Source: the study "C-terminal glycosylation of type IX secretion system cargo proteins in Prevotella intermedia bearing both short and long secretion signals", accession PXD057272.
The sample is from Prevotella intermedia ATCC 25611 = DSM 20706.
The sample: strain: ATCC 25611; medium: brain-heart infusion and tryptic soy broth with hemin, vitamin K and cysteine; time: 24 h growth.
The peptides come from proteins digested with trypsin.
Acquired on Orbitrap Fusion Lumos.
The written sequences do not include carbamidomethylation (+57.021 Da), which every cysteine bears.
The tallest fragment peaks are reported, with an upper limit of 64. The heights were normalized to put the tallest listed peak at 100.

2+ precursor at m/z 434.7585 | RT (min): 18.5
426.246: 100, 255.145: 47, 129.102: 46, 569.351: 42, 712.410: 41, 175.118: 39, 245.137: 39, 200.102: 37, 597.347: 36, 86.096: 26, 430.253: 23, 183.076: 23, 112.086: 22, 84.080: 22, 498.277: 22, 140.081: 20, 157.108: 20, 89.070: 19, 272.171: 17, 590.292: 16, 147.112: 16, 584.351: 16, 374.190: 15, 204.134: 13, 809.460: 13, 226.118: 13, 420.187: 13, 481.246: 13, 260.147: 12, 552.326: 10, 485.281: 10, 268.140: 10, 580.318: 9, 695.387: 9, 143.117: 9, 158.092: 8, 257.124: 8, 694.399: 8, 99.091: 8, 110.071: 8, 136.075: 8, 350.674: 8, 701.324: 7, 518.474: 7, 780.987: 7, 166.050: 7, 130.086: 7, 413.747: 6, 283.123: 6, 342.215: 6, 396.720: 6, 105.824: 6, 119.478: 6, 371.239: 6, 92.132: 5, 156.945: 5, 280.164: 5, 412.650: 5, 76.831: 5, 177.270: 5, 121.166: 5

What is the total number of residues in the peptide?
7 residues.

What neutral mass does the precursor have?
The expression (m/z − 1.00728) × 2 evaluates to 867.502 Da.

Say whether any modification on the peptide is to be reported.
Negative.

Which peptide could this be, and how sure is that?
* RQVNVPR (0.99)

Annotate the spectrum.
175.118 y1 +R, 272.171 y2 +P, 371.239 y3 +V, 485.281 y4 +N, 584.351 y5 +V, 712.410 y6 +Q, 498.277 b4, 597.347 b5 +V, 694.399 b6 +P, 157.108 y1-H2O, 158.092 y1-NH3, 255.145 y2-NH3, 695.387 y6-NH3, 268.140 b2-NH3, 481.246 b4-NH3, 580.318 b5-NH3, 569.351 a5, 426.246 precursor-NH3^2, 112.086 immonium R-NH3

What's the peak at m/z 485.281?
mz=485.281; ion=y4; description=the last 4 residues (NVPR), charge 1+

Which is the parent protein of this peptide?
Elongation factor Tu (tuf, A0A2G9IHV0), residues 126 to 132.